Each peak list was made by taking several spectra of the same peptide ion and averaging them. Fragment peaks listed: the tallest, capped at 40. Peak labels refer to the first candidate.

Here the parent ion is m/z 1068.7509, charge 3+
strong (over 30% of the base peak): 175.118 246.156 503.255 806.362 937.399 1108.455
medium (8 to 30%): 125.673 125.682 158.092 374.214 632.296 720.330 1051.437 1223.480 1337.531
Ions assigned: y1 = 175.118 | y2 = 246.156 | y3 = 374.214 | y4 = 503.255 | y5 = 632.296 | y7 = 806.362 | y8 = 937.399 | y9 = 1051.437 | y10 = 1108.455 | y11 = 1223.480 | y13 = 1337.531 | a2 = 158.092
Ranking:
1) NASNDGSEGM[Oxidation]LGAGTGMDAN[Deamidated]GGN[Deamidated]GNMSSEEQAR - 35%
2) N[Deamidated]ASNDGSEGM[Oxidation]LGAGTGMDANGGN[Deamidated]GNMSSEEQAR - 35%
3) NASN[Deamidated]DGSEGM[Oxidation]LGAGTGMDANGGN[Deamidated]GNMSSEEQAR - 5%
4) NASN[Deamidated]DGSEGMLGAGTGM[Oxidation]DANGGN[Deamidated]GNMSSEEQAR - 5%
Too few site-determining ions to place the modification firmly.
Protein's organism: Escherichia coli

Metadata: Source species: Escherichia coli. The spectra were recorded with HCD fragmentation.